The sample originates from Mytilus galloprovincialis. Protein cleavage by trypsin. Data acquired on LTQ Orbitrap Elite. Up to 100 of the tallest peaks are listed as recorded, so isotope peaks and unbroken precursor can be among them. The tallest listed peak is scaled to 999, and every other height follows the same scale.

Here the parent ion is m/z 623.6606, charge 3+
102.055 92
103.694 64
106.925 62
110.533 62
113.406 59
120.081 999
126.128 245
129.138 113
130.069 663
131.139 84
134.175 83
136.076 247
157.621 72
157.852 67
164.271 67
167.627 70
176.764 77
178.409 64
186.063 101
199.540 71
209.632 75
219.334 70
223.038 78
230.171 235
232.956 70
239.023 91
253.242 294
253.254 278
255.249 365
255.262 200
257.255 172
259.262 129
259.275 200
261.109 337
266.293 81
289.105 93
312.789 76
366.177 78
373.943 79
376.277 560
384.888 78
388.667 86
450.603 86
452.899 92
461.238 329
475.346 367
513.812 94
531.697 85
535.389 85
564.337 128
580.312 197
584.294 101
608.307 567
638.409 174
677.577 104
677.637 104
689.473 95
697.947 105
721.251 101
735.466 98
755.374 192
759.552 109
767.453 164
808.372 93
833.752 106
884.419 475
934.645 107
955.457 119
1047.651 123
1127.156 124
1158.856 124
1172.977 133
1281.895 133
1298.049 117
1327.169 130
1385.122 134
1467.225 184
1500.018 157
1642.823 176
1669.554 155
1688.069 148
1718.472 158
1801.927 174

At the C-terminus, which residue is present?
K, lysine.

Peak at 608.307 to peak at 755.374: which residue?
Observed difference: 147.067. Matching residue: phenylalanine (F). Residue mass: 147.068.

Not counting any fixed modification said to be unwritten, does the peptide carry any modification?
Yes. Present: a TMT 6/10/11-plex tag on the N-terminus, carbamidomethylation on C2 and a TMT 6/10/11-plex tag on K11.

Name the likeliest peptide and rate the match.
(+229.16)-AC(+57.02)FFEAFEYVK(+229.16)
Conf.: high, 99%
Not ruled out: none

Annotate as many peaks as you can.
376.277 -> y1; 475.346 -> y2; 638.409 -> y3; 767.453 -> y4; 461.238 -> b2; 608.307 -> b3; 755.374 -> b4; 884.419 -> b5; 955.457 -> b6; 580.312 -> a3; 102.055 -> imm E; 120.081 -> imm F; 136.076 -> imm Y; 230.171 -> tag ion; 126.128 -> reporter ion; 129.138 -> reporter ion; 131.139 -> reporter ion

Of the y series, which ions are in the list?
y1, y2, y3 and y4.